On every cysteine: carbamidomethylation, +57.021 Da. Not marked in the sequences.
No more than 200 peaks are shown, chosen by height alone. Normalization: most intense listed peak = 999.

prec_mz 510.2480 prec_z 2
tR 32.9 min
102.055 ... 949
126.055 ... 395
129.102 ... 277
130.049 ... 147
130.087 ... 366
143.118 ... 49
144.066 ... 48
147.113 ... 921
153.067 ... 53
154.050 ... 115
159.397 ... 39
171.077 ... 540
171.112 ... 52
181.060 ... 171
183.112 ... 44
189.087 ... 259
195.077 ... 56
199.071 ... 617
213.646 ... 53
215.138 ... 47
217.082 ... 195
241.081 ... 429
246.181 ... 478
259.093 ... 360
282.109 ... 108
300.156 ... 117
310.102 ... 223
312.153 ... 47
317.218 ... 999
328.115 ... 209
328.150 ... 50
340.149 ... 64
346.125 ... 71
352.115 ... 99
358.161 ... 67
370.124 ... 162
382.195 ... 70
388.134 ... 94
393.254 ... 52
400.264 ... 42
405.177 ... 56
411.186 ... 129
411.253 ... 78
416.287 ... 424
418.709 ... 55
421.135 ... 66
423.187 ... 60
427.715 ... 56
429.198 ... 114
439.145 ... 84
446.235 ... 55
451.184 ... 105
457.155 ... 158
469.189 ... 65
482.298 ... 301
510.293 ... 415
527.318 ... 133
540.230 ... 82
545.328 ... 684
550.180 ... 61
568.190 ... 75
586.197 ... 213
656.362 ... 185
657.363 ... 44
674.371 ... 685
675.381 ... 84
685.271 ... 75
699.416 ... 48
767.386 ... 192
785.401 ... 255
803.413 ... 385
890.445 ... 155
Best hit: ESEEEVAVK - 99%
PTMs: none; Elemental formula: C42H70N10O19; Calculated mass: 1018.4819 Da; Precursor mass error: -0.4 ppm; Intensity explained: 70%; Bond coverage: 8 of 8; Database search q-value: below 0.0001; Protein: Histidine-rich calcium-binding protein (Hrc, Q9WVE4); Position in protein: 420-428; Protein's organism: Mus musculus
Peak labels:
m/z 317.218: y3
m/z 102.055: a1
m/z 147.113: y1
m/z 674.371: y6
m/z 545.328: y5
m/z 199.071: b2-H2O
m/z 246.181: y2
m/z 241.081: internal EE-H2O
m/z 416.287: y4
m/z 803.413: y7
m/z 130.087: y1-NH3
m/z 259.093: internal EE
m/z 129.102: y1-H2O
m/z 189.087: a2
m/z 785.401: y7-H2O
m/z 586.197: b5-H2O
m/z 328.115: b3-H2O
m/z 217.082: b2
m/z 656.362: y6-H2O
m/z 370.124: internal EEE-H2O
m/z 457.155: b4-H2O
m/z 890.445: y8
m/z 527.318: y5-H2O
m/z 300.156: internal EVA
m/z 429.198: internal EEVA
m/z 388.134: internal EEE
m/z 685.271: b6-H2O
m/z 346.125: b3
m/z 358.161: internal EEV
m/z 340.149: internal EEV-H2O
m/z 171.112: internal VA
m/z 143.118: internal VA-CO
m/z 657.363: y6-H2O M+1

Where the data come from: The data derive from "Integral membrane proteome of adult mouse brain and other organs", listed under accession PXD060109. Sampled organism(s): Mus musculus. The peptides result from digestion with trypsin.